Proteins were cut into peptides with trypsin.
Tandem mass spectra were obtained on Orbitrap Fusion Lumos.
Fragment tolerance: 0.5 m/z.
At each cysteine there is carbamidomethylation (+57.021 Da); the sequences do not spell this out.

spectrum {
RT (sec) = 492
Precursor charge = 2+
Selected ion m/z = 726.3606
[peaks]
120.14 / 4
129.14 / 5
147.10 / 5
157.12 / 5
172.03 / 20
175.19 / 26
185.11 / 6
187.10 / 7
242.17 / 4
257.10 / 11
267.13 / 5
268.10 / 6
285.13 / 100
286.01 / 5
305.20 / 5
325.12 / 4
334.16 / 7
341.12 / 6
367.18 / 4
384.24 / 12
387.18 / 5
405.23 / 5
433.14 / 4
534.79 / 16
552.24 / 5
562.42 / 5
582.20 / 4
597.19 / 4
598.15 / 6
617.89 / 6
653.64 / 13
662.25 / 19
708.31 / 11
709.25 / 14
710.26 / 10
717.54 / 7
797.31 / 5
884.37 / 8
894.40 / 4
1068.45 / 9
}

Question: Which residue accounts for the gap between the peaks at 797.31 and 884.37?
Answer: Observed 87.06, residue mass 87.03, matched to serine (S).

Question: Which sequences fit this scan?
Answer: NGLVPSSSGTVYDR - 99%

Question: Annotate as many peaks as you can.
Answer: y1-H2O = 157.12, b2 = 172.03, y1 = 175.19, a3 = 257.10, b3-H2O = 267.13, b3-NH3 = 268.10, b3 = 285.13, b4-NH3 = 367.18, b4 = 384.24, y10++ = 534.79, y4 = 552.24, parent-H2O++ = 717.54, y7 = 797.31, y8 = 884.37, y10 = 1068.45

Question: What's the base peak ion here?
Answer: The signal at m/z 285.13 corresponds to b3, namely the first 3 residues (NGL), charge 1+.

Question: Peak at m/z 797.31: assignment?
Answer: m/z 797.31 represents y7, namely the last 7 residues (SGTVYDR), charge 1+.

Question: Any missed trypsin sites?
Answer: No missed sites.

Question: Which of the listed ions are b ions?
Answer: b2, b3 and b4.